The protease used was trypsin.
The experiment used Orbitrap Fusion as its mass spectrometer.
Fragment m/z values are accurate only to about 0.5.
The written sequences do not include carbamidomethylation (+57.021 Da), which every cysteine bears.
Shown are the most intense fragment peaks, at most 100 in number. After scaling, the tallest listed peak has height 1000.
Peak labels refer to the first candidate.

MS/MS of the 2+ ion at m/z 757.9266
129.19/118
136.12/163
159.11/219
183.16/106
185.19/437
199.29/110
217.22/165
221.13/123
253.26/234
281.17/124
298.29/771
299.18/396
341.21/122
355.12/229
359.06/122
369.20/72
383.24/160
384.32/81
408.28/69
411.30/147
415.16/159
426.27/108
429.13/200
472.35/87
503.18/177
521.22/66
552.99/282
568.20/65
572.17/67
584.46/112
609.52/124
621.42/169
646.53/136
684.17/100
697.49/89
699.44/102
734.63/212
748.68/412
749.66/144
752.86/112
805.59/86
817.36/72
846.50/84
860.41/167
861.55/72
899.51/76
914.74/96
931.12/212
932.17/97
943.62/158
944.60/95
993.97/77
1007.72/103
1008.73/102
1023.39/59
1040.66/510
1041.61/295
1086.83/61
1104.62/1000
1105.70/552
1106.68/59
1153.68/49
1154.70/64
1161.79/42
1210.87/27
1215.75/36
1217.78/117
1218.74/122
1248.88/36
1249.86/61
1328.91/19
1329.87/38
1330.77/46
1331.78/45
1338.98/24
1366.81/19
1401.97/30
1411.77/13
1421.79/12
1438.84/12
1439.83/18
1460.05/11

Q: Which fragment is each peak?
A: immonium Y (136.12), b2 (185.19), b3-17 (281.17), b3 (298.29), a4 (383.24), b4 (411.30), y8^2 (552.99), y4 (584.46), y9^2 (609.52), y5 (697.49), precursor-18^2 (748.68), y6 (860.41), y6 isotope (861.55), y8 (1104.62), y8 isotope (1105.70), y9 (1217.78), y10 (1330.77), y10 isotope (1331.78), y11 (1401.97)

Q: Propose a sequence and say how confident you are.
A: IAILPFYLYVM[Oxidation]R [confident]

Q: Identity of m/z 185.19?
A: Assignment for m/z 185.19: b2, i.e. the first 2 residues (IA), charge 1+.

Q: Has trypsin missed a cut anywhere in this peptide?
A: No missed sites.

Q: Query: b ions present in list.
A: b2, b3 and b4.

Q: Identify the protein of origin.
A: Probable serine/threonine-protein phosphatase 2A regulatory subunit B'' subunit TON2 (TON2, Q9FEE2), residues 173 to 184 (other genes whose proteins hold it: 2).